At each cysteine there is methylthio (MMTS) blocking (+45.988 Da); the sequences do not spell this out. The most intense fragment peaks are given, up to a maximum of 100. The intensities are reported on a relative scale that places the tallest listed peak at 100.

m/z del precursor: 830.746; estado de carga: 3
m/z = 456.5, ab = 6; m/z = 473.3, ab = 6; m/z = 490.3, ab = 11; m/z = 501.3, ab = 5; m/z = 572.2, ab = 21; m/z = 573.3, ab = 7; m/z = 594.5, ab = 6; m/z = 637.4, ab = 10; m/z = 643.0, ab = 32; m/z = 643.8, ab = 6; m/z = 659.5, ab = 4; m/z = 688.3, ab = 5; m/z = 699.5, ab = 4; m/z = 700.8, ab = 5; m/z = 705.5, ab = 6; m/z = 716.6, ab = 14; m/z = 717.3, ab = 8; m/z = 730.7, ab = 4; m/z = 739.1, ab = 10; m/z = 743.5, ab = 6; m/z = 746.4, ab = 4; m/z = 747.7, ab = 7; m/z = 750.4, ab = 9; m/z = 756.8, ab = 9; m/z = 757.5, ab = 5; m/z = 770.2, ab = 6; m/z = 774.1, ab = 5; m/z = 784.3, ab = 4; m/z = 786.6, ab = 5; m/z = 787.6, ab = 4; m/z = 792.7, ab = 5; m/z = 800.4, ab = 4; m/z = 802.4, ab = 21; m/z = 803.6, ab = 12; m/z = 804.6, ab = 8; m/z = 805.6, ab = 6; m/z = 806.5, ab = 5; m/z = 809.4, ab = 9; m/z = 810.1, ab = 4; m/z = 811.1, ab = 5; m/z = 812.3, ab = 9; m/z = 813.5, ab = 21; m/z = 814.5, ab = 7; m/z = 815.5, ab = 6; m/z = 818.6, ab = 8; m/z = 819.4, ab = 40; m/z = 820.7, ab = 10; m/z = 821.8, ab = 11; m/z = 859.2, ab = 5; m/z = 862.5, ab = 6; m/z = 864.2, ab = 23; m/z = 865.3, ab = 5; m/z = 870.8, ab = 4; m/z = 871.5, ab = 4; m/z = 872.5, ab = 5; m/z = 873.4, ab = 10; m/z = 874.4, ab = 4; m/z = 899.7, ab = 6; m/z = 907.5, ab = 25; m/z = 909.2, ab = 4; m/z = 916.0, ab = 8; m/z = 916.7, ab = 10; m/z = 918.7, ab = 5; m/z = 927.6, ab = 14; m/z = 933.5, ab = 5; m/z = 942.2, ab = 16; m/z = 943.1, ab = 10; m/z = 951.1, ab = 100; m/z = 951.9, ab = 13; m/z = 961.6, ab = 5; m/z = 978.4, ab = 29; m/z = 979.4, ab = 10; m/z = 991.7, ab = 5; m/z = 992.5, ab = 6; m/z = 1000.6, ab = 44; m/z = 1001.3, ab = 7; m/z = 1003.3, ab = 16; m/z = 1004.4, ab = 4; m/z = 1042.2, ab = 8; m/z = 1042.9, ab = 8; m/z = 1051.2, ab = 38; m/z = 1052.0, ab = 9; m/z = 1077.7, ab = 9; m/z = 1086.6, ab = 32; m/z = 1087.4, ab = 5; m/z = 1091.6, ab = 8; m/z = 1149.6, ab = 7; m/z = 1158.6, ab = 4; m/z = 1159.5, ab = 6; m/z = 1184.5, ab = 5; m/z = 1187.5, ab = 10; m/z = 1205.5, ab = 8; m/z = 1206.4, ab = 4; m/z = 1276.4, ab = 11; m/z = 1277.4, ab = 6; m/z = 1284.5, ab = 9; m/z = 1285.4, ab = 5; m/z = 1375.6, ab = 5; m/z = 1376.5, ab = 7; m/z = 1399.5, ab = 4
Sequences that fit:
* GGGFATVSSSYKEQLNNLM[+15.9949]TTLR, 0.99
Modifications: oxidation on M19; Calculated monoisotopic mass: 2489.2220 Da; Intensity explained: 40%; Backbone bonds with an ion: 13 of 22; Order not shown by the fragments: G1-F4, K12-Q14, T20-L22
Explained peaks: 951.1 -> y16++, 1000.6 -> y17++, 1051.2 -> y18++, 1086.6 -> y19++, 978.4 -> y8, 907.5 -> y15++, 864.2 -> y14++ or y7, 572.2 -> b7-H2O or b12++, 927.6 -> b18++, 490.3 -> y4, 637.4 -> y5, 739.1 -> y12++, 820.7 -> y13++, 979.4 -> y8 13C, 756.8 -> b15++, 750.4 -> y6, 1077.7 -> y19-H2O++, 1091.6 -> y9, 1399.5 -> b14, 1158.6 -> b22++

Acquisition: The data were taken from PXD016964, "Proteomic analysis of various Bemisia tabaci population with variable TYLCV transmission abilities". Sample source (organism): Bemisia tabaci. The sample: material: whole adult insects; medium: cotton seedlings. Protein cleavage by trypsin. Tandem mass spectra were obtained on LTQ Orbitrap Velos. MS2 resolution: low (0.5 m/z tolerance).